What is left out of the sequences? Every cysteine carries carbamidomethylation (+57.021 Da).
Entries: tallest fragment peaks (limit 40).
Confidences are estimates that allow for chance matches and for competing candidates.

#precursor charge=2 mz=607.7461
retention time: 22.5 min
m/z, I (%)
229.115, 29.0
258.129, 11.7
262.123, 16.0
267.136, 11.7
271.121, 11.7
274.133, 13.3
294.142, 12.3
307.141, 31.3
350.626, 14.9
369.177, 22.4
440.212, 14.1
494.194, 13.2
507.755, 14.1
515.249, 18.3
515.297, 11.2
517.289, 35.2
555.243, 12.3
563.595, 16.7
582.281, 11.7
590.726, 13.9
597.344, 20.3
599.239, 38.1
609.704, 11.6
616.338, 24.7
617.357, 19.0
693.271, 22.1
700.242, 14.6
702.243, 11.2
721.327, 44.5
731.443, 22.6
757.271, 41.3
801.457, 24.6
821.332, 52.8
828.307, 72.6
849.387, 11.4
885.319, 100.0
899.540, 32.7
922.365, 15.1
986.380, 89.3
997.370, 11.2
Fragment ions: 229.115 b2; 307.141 y2; 350.626 y5++; 369.177 b4-H2O; 440.212 b5-H2O; 515.249 b6; 599.239 precursor-NH3++; 693.271 y6-CH4SO; 700.242 y5; 757.271 y6; 828.307 y7; 885.319 y8; 986.380 y9
Sequence: DLTGAGMM(+15.99)DCK
Confidence: likely
Competing matches: DLTGAGM(+15.99)MDCK [long shot]
Source protein: Elongation factor Ts (tsf, Q57CX8)
Location: 13-23

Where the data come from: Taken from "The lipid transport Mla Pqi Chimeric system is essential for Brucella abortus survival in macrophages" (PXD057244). Organism: Brucella abortus. Conditions of this sample: material: cell lysate; extract: Strep-tag affinity pull-down of MpcA (MagStrep XT beads). The peptides come from proteins digested with trypsin. Data acquired on timsTOF Pro.